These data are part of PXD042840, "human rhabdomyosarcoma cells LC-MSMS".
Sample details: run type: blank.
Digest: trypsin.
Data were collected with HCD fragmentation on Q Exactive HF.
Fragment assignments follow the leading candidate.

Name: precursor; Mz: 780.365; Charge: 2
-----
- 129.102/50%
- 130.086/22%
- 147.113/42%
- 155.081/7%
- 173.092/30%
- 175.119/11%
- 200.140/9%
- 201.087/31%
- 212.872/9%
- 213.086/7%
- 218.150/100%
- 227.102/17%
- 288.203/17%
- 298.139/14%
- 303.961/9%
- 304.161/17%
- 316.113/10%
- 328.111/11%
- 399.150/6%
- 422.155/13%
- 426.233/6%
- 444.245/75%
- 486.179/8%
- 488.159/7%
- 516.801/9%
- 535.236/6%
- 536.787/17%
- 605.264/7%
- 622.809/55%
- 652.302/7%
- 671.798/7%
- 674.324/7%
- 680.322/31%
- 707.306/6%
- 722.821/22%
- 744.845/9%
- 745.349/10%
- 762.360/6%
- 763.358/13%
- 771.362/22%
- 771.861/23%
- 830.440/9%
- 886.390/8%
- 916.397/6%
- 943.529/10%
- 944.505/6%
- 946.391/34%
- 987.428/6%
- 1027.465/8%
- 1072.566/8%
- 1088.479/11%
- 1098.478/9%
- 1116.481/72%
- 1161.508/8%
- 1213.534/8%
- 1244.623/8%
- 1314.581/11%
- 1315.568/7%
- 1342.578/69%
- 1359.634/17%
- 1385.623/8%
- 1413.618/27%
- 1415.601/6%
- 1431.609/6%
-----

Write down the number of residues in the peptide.
Residue count: 14.

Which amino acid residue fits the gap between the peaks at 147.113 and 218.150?
Gap of 71.037 observed, consistent with residue mass 71.037 for alanine (A).

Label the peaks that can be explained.
147.113 y(1) | 218.150 y(2) | 444.245 y(4) | 830.440 y(7) | 943.529 y(8) | 1072.566 y(9) | 536.787 y(9)(2+) | 1244.623 y(11) | 622.809 y(11)(2+) | 1359.634 y(12) | 680.322 y(12)(2+) | 744.845 y(13)(2+) | 201.087 b(2) | 316.113 b(3) | 488.159 b(5) | 886.390 b(8) | 987.428 b(9) | 1116.481 b(10) | 1213.534 b(11) | 1342.578 b(12) | 671.798 b(12)(2+) | 1413.618 b(13) | 707.306 b(13)(2+) | 129.102 y(1)-18 | 130.086 y(1)-17 | 200.140 y(2)-18 | 426.233 y(4)-18 | 1098.478 b(10)-18 | 173.092 a(2) | 1088.479 a(10) | 1314.581 a(12) | 1385.623 a(13) | 771.362 precursor-18(2+) | 227.102 internal-EP | 298.139 internal-PEA | 745.349 y(13)(2+) 13C | 771.861 precursor-18(2+) 13C

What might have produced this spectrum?
1. AEDGDELRTEPEAK [99%]

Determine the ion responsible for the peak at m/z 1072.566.
The ion y(9) gives the peak at m/z 1072.566; it corresponds to the last 9 residues (ELRTEPEAK), charge 1+.

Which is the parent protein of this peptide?
DNA repair nuclease/redox regulator APEX1 (APEX1, P27695), residues 11 to 24.

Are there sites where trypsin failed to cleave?
It contains 1, located after R8.

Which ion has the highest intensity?
For m/z 218.150, the assignment is y(2): the last 2 residues (AK), charge 1+.